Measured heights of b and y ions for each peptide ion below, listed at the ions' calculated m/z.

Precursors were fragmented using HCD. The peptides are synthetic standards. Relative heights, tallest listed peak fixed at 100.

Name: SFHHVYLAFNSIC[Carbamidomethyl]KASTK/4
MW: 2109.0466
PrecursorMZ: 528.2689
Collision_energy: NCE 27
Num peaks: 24
147.113 14 y1
235.108 5 b2
335.193 4 y3
386.182 29 b6++
442.724 23 b7++
447.739 6 y8++
478.243 14 b8++
504.761 20 y9++
509.226 22 b4
551.777 14 b9++
578.295 48 y10++
580.303 8 y15+++
608.294 19 b5
608.799 8 b10++
613.814 80 y11++
625.989 56 y16+++
652.315 22 b11++
670.356 100 y12++
694.355 33 y6
751.887 29 y13++
771.357 21 b6
801.421 6 y14++
894.471 7 y8
955.478 6 b8

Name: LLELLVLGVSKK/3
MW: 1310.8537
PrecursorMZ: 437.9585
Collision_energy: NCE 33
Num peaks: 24
147.113 10 y1
227.175 47 b2
231.158 2 y4++
259.668 6 y5++
275.208 10 y2
316.211 15 y6++
356.218 66 b3
362.240 28 y3
365.745 5 y7++
422.287 10 y8++
461.308 11 y4
469.302 35 b4
478.829 13 y9++
518.330 100 y5
543.350 19 y10++
582.386 15 b5
583.381 6 b11++
599.892 14 y11++
631.414 76 y6
681.455 5 b6
730.482 41 y7
843.566 25 y8
956.650 10 y9
1085.693 2 y10

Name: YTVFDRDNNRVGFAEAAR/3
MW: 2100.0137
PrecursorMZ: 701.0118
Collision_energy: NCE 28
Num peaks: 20
175.119 34 y1
265.118 18 b2
317.193 31 y3
364.187 3 b3
446.236 3 y4
517.273 7 y5
602.813 100 y11++
641.302 26 b10++
660.326 15 y12++
664.341 7 y6
721.363 29 y7
738.377 4 y13++
792.881 4 b13++
820.431 22 y8
828.400 6 b14++
892.921 53 b15++
897.410 40 b7
928.440 25 b16++
963.958 41 b17++
1011.453 4 b8

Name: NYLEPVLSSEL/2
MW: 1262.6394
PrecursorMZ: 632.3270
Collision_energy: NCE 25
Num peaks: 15
132.102 58 y1
261.145 48 y2
278.114 64 b2
348.177 17 y3
391.198 68 b3
435.209 56 y4
520.240 100 b4
548.293 22 y5
716.361 58 b6
744.414 90 y7
829.445 81 b7
916.477 24 b8
986.540 18 y9
1003.509 16 b9
1132.552 19 b10

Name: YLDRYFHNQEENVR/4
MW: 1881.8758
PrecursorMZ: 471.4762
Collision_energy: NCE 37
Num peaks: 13
175.119 100 y1
274.187 47 y2
388.230 90 y3
498.240 27 b7++
513.242 8 y8++
517.273 64 y4
548.283 12 b4
555.262 37 b8++
573.945 8 y13+++
646.315 58 y5
774.374 44 y6
858.414 26 b6
888.417 47 y7

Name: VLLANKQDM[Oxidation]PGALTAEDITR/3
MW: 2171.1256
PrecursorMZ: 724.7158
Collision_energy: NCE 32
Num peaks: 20
175.119 33 y1
213.160 85 b2
326.244 24 b3
389.251 23 y3
504.278 18 y4
572.304 18 y11++
633.320 34 y5
704.357 61 y6
805.405 100 y7
831.412 10 y15++
888.433 15 y16++
892.448 19 b17++
918.489 52 y8
923.952 17 y17++
948.990 18 b18++
980.494 28 y18++
989.526 34 y9
1029.540 15 b9
1046.548 20 y10
1143.600 64 y11

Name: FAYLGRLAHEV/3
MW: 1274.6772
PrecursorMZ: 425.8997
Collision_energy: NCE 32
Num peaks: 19
118.086 27 y1
219.113 47 b2
228.116 10 y4++
247.129 8 y2
384.188 36 y3
391.219 15 y7++
447.761 44 y8++
455.225 9 y4
515.285 26 b9++
529.293 76 y9++
564.812 56 y10++
568.309 6 y5
724.410 4 y6
781.432 100 y7
821.467 3 b7
892.504 13 b8
894.516 91 y8
1029.563 4 b9
1057.579 4 y9

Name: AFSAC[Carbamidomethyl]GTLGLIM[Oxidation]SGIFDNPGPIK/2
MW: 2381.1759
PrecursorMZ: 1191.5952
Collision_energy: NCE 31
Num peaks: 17
219.113 9 b2
306.145 8 b3
357.250 15 y3
414.271 10 y4
511.324 100 y5
625.367 54 y6
740.394 20 y7
865.387 12 b9
887.462 37 y8
978.471 14 b10
1057.568 28 y10
1144.600 40 y11
1291.635 48 y12
1404.719 38 y13
1517.803 17 y14
1574.825 55 y15
1687.909 13 y16